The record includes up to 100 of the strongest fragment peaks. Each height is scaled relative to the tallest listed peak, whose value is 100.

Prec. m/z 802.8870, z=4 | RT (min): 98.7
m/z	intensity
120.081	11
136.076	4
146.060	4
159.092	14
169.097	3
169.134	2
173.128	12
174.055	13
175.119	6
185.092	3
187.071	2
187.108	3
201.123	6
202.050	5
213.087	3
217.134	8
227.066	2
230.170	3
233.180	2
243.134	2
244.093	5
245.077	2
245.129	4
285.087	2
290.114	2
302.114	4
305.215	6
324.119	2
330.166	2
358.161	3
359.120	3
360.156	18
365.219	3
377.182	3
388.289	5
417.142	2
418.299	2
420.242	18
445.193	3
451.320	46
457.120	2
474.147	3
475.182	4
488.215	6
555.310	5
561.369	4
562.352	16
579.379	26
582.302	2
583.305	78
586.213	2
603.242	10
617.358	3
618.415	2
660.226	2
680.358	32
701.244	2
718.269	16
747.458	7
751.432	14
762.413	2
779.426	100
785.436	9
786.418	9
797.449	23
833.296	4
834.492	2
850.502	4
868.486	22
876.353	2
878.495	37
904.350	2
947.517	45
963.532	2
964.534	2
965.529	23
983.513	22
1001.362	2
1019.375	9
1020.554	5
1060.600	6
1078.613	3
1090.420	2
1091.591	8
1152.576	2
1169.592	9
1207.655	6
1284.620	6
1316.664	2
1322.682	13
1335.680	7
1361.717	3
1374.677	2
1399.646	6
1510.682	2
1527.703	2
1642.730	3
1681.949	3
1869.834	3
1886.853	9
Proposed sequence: (tmtpro)-DYPVVSIEDPFDQDDWDAW(diox)QK(tmtpro)
Estimated confidence: high, 90%
Formula: C133[13C]14H208N28[15N]4O48
Precursor mass error: +0.6 ppm
Intensity explained: 83%
Backbone bonds with an ion: 19 of 20
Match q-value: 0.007
Measured neutral mass: 3207.519 Da
Peaks accounted for:
| m/z | ion |
|---|---|
| 779.426 | b4 |
| 583.305 | b2 |
| 451.320 | y1 |
| 947.517 | b6-H2O |
| 878.495 | b5 |
| 680.358 | b3 |
| 579.379 | y2 |
| 797.449 | y3 |
| 965.529 | b6 |
| 868.486 | y4 |
| 983.513 | y5 |
| 420.242 | b1 |
| 360.156 | internal-DPF |
| 718.269 | internal-PFDQDD |
| 562.352 | y2-NH3 |
| 751.432 | a4 |
| 159.092 | imm. W |
| 1322.682 | b9 |
| 173.128 | internal-SI-CO |
| 120.081 | imm. F |
| 603.242 | internal-PFDQD |
| 1169.592 | y6 |
| 1886.853 | y12 |
| 217.134 | internal-PF-CO |
| 1284.620 | y7 |
| 201.123 | internal-SI |
| 305.215 | whole tag |
| 1399.646 | y8 |
| 488.215 | internal-PFDQ |
| 1207.655 | b8 |
| 1060.600 | b7-H2O |
| 244.093 | internal-DQ |
| 555.310 | a2 |
| 475.182 | internal-DPFD |
| 136.076 | imm. Y |
| 561.369 | y2-H2O |
| 245.129 | internal-PF |
| 850.502 | a5 |
| 302.114 | internal-DW |
| 445.193 | internal-SIED |
| 359.120 | internal-DQD |
| 1869.834 | y12-NH3 |
| 169.097 | internal-VS-H2O |
| 474.147 | internal-DQDD |
| 1642.730 | y10 |
| 1078.613 | b7 |
| 185.092 | internal-DP-CO |
| 358.161 | internal-IED |
| 187.108 | internal-VS |
| 213.087 | internal-DP |
| 227.066 | internal-ED-H2O |
| 245.077 | internal-ED |
| 1510.682 | y9-NH3 |
| 330.166 | internal-SIE |
| 417.142 | internal-DDW |
| 290.114 | internal-AW(diox) |
| 187.071 | internal-DA |
| 1152.576 | y6-NH3 |
| 243.134 | internal-IE |
| 1527.703 | y9 |

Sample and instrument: Sample source (organism): Rattus norvegicus. The proteins underwent trypsin digestion. For these measurements the instrument was Q Exactive HF.